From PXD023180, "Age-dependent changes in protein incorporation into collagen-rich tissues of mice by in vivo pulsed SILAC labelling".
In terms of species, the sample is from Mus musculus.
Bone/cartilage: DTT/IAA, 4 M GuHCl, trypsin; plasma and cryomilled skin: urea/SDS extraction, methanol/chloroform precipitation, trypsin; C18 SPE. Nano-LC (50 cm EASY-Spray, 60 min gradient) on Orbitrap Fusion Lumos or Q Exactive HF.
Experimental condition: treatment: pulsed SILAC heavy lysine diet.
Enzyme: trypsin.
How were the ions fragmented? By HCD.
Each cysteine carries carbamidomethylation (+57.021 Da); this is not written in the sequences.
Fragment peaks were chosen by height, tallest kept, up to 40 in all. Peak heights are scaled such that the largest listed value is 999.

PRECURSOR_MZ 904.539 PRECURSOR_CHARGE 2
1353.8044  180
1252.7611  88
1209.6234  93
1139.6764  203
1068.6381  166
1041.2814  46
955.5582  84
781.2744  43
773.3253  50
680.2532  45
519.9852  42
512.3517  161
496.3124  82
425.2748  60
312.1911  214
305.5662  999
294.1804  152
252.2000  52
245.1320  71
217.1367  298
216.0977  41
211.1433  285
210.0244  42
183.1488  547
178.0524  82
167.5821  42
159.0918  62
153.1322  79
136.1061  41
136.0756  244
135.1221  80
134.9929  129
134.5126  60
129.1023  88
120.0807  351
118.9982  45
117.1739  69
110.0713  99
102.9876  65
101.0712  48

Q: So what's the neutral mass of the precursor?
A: The value is 1807.063 Da, the product of (m/z − 1.00728) and 2.

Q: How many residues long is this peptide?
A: Peptide length = 16 residues.

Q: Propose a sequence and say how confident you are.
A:
1. MIPITLALDNTLFLVK[Label:13C(6)], probability 99%

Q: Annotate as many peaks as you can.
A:
- imm(F), 120.0807
- y(1)-H2O, 135.1221
- y(1)-NH3, 136.1061
- y(1), 153.1322
- a(2), 217.1367
- b(2), 245.1320
- y(2), 252.2000
- internal-PIT-H2O, 294.1804
- internal-PIT, 312.1911
- internal-IPIT, 425.2748
- internal-PITLA, 496.3124
- y(4), 512.3517
- y(8), 955.5582
- y(9), 1068.6381
- y(10), 1139.6764
- y(11), 1252.7611
- y(12), 1353.8044

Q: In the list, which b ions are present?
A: b2.

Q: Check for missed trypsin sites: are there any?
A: No missed cleavages.

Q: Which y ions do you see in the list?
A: y1, y2, y4, y8, y9, y10, y11 and y12.